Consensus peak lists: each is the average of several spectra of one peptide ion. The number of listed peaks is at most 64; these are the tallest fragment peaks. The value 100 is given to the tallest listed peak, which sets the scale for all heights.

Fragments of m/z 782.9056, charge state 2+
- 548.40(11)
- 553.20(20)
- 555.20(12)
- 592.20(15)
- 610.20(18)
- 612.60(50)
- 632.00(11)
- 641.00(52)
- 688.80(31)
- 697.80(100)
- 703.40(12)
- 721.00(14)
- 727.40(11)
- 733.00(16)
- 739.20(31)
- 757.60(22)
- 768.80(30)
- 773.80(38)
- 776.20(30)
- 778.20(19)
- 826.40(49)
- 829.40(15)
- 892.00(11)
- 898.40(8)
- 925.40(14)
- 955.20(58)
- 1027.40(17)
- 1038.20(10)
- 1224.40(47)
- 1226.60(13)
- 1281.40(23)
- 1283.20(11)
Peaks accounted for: y5 at 553.20, y8 +SVS at 826.40, y9 +E at 955.20, y12 +PTA at 1224.40, y12++ at 612.60, y13 +G at 1281.40, y13++ at 641.00, y14++ +L at 697.80, b7 at 610.20, b10 +ESV at 925.40, y11-H2O++ at 555.20, b7-H2O at 592.20, y7 or b8 at 739.20, p-H2O++ at 773.80
Likeliest peptide: VALGPTAESVSFGMAK
P(correct): 0.99
Molecular formula: C69H113N17O22S; Monoisotopic mass: 1563.7967 Da; Residues whose order the peaks leave open: V1-A2, P5-A7, S9-V10, F12-K16

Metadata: Derived from Danio rerio. For these spectra the fragmentation method was CID. Fragments were measured at unit resolution, so match them within 0.5 m/z.